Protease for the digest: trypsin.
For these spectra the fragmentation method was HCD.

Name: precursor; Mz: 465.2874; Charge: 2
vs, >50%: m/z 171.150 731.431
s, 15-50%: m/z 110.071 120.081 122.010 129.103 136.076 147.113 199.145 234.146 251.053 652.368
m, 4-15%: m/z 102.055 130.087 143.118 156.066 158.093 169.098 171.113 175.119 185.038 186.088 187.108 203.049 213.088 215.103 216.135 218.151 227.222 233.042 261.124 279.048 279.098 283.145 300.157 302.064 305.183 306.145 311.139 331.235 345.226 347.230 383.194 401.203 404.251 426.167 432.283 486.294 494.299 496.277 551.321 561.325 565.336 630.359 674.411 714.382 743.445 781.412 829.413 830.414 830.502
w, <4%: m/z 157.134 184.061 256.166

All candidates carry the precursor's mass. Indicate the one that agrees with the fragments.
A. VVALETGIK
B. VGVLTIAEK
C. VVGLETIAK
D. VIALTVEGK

VVGLETIAK, choice C.

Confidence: firm, 99%
Assignments:
- 102.055: imm. E
- 129.103: y1-H2O
- 130.087: y1-NH3
- 147.113: y1
- 171.150: a2
- 199.145: b2
- 218.151: y2
- 256.166: b3
- 300.157: GLE internal
- 331.235: y3
- 401.203: GLET internal
- 432.283: y4
- 561.325: y5
- 674.411: y6
- 731.431: y7
- 830.502: y8